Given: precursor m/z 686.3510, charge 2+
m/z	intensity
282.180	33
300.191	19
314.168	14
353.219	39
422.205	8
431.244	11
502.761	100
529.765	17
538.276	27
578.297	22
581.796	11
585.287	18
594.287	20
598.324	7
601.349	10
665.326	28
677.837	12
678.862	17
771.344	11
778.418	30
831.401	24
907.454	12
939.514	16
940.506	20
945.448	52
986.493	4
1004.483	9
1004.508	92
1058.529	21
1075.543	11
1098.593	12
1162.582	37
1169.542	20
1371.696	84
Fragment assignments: y3 at 431.24, y5 at 601.35, y7 at 831.40, y8 at 945.45, y9 at 1058.53, y9++ at 529.77, y10++ at 594.29, b3 at 314.17, b7 at 771.34, y10-H2O at 1169.54, y10-H2O++ at 585.29, precursor-NH3++ at 677.84, precursor at 1371.70
Putative IDs:
  LAELNDDIGHFK, probability 0.99
Modified residues: none
Elemental formula: C61H94N16O20
Precursor mass error: +3.2 ppm
Share of listed intensity explained: 36%
Backbone bonds with an ion: 6 of 11
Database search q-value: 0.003

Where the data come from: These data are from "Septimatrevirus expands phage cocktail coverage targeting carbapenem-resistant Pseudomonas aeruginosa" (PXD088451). Enzyme: trypsin. The peptides were measured on timsTOF HT.